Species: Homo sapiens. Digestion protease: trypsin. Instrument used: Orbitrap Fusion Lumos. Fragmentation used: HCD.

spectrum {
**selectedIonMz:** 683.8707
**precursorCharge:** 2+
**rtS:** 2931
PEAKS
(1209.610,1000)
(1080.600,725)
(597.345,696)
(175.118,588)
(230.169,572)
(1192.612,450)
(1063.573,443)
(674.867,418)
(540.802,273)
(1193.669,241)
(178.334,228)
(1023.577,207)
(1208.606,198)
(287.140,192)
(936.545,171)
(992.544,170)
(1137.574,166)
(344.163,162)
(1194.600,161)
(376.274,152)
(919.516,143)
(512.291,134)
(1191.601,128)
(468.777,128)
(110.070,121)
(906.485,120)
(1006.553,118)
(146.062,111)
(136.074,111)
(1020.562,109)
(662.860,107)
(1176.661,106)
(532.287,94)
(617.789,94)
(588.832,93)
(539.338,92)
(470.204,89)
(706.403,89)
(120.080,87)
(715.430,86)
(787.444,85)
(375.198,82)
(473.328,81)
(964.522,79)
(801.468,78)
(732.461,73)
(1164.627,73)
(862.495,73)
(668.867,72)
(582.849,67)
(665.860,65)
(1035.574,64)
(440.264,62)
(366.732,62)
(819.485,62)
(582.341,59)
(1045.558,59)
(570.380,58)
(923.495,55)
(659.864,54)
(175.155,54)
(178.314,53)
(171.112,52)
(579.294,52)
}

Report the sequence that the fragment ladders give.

The precursor's neutral mass is 1365.727 Da, given m/z 683.8707 and charge 2+.

Stepping through the y ions from the C-terminus, beginning from water plus a proton (19.018):
y1 175.118: +156.100 = R
y3 375.198: +200.080 = a gap (could be A + E, in either order)
y4 732.461: +357.263 = K(+229.16)
y6 936.545: +204.084 = a gap (could be F + G, in either order)
y7 1023.577: +87.032 = S
y8 1080.600: +57.023 = G
y9 1193.669: +113.069 = L/I
What remains between the final y ion and the whole peptide (MH+)? 173.07 = M with the terminal +42.01

Start at 1.007 (a proton) and follow the b series from the N-terminus:
b? 287.140: +286.133 = an unresolved gap
b? 344.163: +57.023 = G
b? 992.544: +648.381 = an unresolved gap
b? 1063.573: +71.029 = A
b? 1192.612: +129.039 = E
Gap between the last b ion and the whole peptide (MH+, less water): 156.11 = R

These steps get as far as [Acetyl]-MLGS[204.084]K[TMT6plex]AER, leaving the gaps open. Read L as L or I.

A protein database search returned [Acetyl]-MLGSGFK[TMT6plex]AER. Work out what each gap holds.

GF weighs 204.090, for the gap of 204.084.
Peptide mass: 1365.728 Da (calculated).

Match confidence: 0.99
Matched peaks:
ion	m/z
F immonium	120.080
a1	146.062
internal-LG	171.112
y1	175.118
intact tag	230.169
b2	287.140
b3	344.163
y3	375.198
y5^2+	440.264
y6^2+	468.777
b5-H2O	470.204
y7^2+	512.291
b8^2+	532.287
y8^2+	540.802
y9-NH3^2+	588.832
y9^2+	597.345
p-H2O^2+	674.867
y4-NH3	715.430
y4	732.461
y5-NH3	862.495
y6-NH3	919.516
y6	936.545
b7	992.544
y7-NH3	1006.553
y7	1023.577
b8-H2O	1045.558
b8	1063.573
y8	1080.600
a9	1164.627
y9-NH3	1176.661
b9	1192.612
y9	1193.669